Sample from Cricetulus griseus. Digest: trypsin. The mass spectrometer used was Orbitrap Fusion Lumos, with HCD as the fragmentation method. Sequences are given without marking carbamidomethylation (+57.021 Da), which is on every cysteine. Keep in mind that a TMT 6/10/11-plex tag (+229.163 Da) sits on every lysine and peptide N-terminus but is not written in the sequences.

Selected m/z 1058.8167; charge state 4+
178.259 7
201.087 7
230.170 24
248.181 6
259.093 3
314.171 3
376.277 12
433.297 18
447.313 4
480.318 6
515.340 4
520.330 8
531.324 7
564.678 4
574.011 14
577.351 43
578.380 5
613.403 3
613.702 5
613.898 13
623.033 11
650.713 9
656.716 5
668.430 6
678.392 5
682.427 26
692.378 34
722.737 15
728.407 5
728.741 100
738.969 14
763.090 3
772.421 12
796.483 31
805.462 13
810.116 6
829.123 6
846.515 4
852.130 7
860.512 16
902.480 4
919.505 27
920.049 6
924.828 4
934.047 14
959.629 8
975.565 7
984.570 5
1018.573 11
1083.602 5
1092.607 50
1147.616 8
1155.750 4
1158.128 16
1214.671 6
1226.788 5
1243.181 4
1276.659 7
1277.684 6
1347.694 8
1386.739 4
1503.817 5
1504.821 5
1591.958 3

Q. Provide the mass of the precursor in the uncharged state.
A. With 1.00728 as the proton mass, (m/z − 1.00728) × 4 = 4231.238 Da.

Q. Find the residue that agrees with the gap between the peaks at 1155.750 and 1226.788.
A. Gap 71.038: alanine (A), residue mass 71.037.

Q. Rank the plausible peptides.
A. TIGTKPVAHIDQFTTDMLGSAELAEEVNLN(+0.98)GSGK
Confidence: 0.99

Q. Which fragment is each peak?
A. 201.087: int. AE, 230.170: cleaved tag, 259.093: int. EE, 314.171: int. AEL, 376.277: y1+, 433.297: y2+, 480.318: b5++, 520.330: y3+, 531.324: b11+++, 574.011: b12+++, 577.351: y4+, 578.380: b7++, 613.898: b8++, 623.033: b13+++, 656.716: b14+++, 682.427: b9++, 692.378: y5+, 728.741: b16+++, 738.969: b10++, 772.421: b17+++, 796.483: b11++, 805.462: y6+, 810.116: b18+++, 829.123: b19+++, 860.512: b12++, 902.480: y7-NH3+, 919.505: y7+, 924.828: b22+++, 934.047: b13++, 959.629: b5+, 975.565: b14-H2O++, 984.570: b14++, 1018.573: y8+, 1083.602: b16-H2O++, 1092.607: b16++, 1147.616: y9+, 1155.750: b7+, 1158.128: b17++, 1214.671: b18++, 1226.788: b8+, 1243.181: b19++, 1276.659: y10+, 1277.684: b20-H2O++, 1347.694: y11+, 1386.739: b22++, 1591.958: b11+

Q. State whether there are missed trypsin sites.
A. Zero missed sites.